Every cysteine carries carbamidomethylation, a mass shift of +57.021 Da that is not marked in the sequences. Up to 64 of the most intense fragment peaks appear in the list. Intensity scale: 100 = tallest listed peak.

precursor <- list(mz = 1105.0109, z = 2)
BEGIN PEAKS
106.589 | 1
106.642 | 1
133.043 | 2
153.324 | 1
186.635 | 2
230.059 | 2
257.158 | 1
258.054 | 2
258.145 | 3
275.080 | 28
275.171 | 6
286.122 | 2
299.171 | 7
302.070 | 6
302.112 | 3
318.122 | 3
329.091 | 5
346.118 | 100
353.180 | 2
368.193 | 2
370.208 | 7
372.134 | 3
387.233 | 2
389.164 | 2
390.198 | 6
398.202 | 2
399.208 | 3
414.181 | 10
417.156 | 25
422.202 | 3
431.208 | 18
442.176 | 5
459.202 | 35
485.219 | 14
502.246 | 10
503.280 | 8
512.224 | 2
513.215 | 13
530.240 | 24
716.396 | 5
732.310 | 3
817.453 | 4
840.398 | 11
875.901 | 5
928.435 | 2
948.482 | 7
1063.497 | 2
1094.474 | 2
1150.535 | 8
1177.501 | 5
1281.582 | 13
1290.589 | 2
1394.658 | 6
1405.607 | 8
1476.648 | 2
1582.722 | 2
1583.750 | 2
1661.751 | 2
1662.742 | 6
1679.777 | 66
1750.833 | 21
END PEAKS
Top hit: CNAIAPGMIMSDMTNVLDQK
Confidence: 0.99
Precursor error: +1.1 ppm; Explained intensity: 80%; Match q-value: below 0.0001; Neutral mass: 2208.007 Da
Peak identities: 133.043 a1; 257.158 y2-18; 258.054 b2-17; 258.145 y2-17; 275.080 b2; 275.171 y2; 286.122 int(PGM); 299.171 int(NAI); 318.122 a3; 329.091 b3-17; 346.118 b3; 370.208 int(NAIA); 390.198 y3; 399.208 int(PGMI); 431.208 a4; 442.176 b4-17; 459.202 b4; 502.246 a5; 503.280 y4; 512.224 b5-18; 513.215 b5-17; 530.240 b5; 716.396 y6; 840.398 y15^2; 875.901 y16^2; 928.435 b9; 948.482 y8; 1063.497 y9; 1150.535 y10; 1281.582 y11; 1394.658 y12; 1582.722 y14; 1661.751 y15-18; 1662.742 y15-17; 1679.777 y15; 1750.833 y16

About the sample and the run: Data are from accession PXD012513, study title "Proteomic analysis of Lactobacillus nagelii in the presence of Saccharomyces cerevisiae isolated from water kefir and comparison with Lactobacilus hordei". Proteins were subjected to digestion with trypsin. Acquisition details: instrument Q Exactive HF, fragmentation HCD.